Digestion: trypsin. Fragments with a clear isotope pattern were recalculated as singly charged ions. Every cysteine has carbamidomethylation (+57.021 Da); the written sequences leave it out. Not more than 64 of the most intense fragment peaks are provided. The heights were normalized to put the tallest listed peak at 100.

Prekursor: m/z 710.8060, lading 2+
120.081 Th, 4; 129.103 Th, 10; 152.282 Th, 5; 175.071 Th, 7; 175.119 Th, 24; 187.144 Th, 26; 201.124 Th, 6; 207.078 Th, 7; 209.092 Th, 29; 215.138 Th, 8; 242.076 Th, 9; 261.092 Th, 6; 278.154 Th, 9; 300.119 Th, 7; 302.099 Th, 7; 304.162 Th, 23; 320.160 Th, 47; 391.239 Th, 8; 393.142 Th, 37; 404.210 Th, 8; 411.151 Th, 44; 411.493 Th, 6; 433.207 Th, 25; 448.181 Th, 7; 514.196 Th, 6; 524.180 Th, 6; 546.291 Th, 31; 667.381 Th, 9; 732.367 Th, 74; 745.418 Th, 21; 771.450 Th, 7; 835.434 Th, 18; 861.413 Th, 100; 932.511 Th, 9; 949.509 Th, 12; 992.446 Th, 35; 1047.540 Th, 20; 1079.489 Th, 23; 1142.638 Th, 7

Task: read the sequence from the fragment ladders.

Since the precursor at m/z 710.8060 has charge 2+, its neutral mass is 1419.597 Da.

Reading from the C-terminal end, the y series starts at water plus a proton (19.018):
y1 175.119: +156.101 = R
y2 304.162: +129.043 = E
y3 433.207: +129.045 = E
y4 546.291: +113.084 = L/I
y5 732.367: +186.076 = W
y6 861.413: +129.046 = E
y7 992.446: +131.033 = M
y8 1079.489: +87.043 = S
The gap from the last y ion to the whole peptide (MH+) is 341.12, which corresponds to residues not identified by this step

That gives (341.12 Da)SMEWLEER; these steps do not settle the rest. L stands for leucine or isoleucine, which have the same mass.

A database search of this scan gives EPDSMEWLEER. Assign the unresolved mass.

341.12: EPD, 341.122 by calculation
Total: 1419.598 Da calculated, 1419.597 Da from the precursor.

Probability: 99%
Peak identities: 175.119 [y1], 209.092 [b2-H2O], 261.092 [internal ME], 300.119 [internal PDS], 304.162 [y2], 411.151 [b4-H2O], 433.207 [y3], 546.291 [y4], 732.367 [y5], 861.413 [y6], 992.446 [y7], 1079.489 [y8]